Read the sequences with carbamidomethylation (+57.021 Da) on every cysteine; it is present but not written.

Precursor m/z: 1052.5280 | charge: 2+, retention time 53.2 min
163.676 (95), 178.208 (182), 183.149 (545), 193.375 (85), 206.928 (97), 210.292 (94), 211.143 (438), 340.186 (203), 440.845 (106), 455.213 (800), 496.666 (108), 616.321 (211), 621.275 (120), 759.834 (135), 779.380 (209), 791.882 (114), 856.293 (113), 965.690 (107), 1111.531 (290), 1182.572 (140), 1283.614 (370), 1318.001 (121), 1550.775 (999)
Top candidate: [Delta:H(2)C(2)]-ALEDVPGITAGFQYPVNMR
Probability correct: 0.85
Mass error: -2.1 ppm; Bonds covered: 9 of 18; Protein: Heavy metal efflux pump, CzcA family (Fjoh_4462, A5FBE9); Protein's organism: Flavobacterium johnsoniae
Matched peaks: 183.149 is a2 | 211.143 is b2 | 340.186 is b3 | 455.213 is b4 | 616.321 is y5 | 779.380 is y6 | 1111.531 is y9 | 1182.572 is y10 | 1283.614 is y11 | 1550.775 is y14

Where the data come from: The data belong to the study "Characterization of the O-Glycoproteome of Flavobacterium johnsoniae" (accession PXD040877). The sample was taken from Flavobacterium johnsoniae UW101. Conditions of this sample: strain: UW101; extract: SDS-PAGE gel bands, trypsin digest. Digestion was done with trypsin. Measurements were performed with Orbitrap Fusion Lumos as the instrument.